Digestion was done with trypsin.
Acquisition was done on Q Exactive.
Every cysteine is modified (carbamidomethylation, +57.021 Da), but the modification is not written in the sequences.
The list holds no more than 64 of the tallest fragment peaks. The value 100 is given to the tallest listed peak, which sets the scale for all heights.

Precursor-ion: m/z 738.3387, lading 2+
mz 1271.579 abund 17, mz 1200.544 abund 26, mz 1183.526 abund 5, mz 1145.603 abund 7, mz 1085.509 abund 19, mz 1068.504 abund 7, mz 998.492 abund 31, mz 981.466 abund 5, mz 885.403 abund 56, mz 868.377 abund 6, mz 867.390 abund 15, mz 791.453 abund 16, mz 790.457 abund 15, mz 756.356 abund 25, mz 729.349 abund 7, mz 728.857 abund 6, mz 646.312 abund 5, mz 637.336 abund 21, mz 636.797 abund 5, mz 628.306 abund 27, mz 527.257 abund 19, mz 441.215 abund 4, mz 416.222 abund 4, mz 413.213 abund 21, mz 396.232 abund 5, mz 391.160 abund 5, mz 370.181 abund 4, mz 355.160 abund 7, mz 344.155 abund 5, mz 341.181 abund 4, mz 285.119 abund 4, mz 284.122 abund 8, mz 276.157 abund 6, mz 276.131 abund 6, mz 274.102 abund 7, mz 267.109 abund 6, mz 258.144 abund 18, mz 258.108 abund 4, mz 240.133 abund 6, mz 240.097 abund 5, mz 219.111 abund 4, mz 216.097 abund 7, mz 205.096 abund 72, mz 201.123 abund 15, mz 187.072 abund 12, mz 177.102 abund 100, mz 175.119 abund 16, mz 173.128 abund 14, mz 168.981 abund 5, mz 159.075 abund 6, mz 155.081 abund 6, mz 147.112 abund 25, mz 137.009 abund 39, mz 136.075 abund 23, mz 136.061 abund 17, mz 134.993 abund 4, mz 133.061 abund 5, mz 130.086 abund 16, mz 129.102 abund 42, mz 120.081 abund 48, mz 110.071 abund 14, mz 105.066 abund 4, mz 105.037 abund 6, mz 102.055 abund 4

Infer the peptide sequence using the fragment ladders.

Precursor m/z 738.3387 at 2+ works out to 1474.663 Da neutral mass.

The y series goes from the C-terminus, and its starting value is water plus a proton (19.018):
y1 147.112: +128.094 = K
y2 276.157: +129.045 = E
y3 413.213: +137.056 = H
y4 527.257: +114.044 = N
y5 628.306: +101.049 = T
y6 756.356: +128.050 = Q
y7 885.403: +129.047 = E
y8 998.492: +113.089 = L/I
y9 1085.509: +87.017 = S
y 1271.579: +186.070 = possibly W, or A + D, or E + G
Remaining mass between the last y ion and MH+: 204.09 = possibly F + G

b ladder, read from the N-terminal end, beginning with a proton (1.007):
b2 205.096: +204.089 = possibly F + G
b3 276.131: +71.035 = A
b4 391.160: +115.029 = D
b 1200.544: +809.384 = an unassigned stretch
Delta (MH+ - H2O - last b): 257.12 = possibly A + W, or E + Q

Putting the steps together: {204.089}ADSLEQTNHEK. This is not a full sequence. Leu and Ile weigh the same, so both are written L.

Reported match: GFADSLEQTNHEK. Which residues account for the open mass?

Gap 204.089 -> GF (204.090)
Calculated mass 1474.669 Da; observed 1474.663 Da.

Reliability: firm, 99%
Ions assigned:
- 147.112: y1
- 276.157: y2
- 413.213: y3
- 527.257: y4
- 628.306: y5
- 756.356: y6
- 885.403: y7
- 998.492: y8
- 1085.509: y9
- 1271.579: y11
- 205.096: b2
- 276.131: b3
- 391.160: b4
- 1200.544: b11
- 129.102: y1-18
- 130.086: y1-17
- 258.144: y2-18
- 867.390: y7-18
- 868.377: y7-17
- 981.466: y8-17
- 1068.504: y9-17
- 1183.526: y10-17
- 177.102: a2
- 729.349: precursor-18^2
- 159.075: internal AD-28
- 173.128: internal SL-28
- 187.072: internal AD
- 201.123: internal SL
- 216.097: internal TN
- 219.111: internal FA
- 240.097: internal EQ-18
- 258.108: internal EQ
- 267.109: internal HE
- 274.102: internal ADS
- 344.155: internal QTN
- 102.055: Imm-E
- 110.071: Imm-H
- 120.081: Imm-F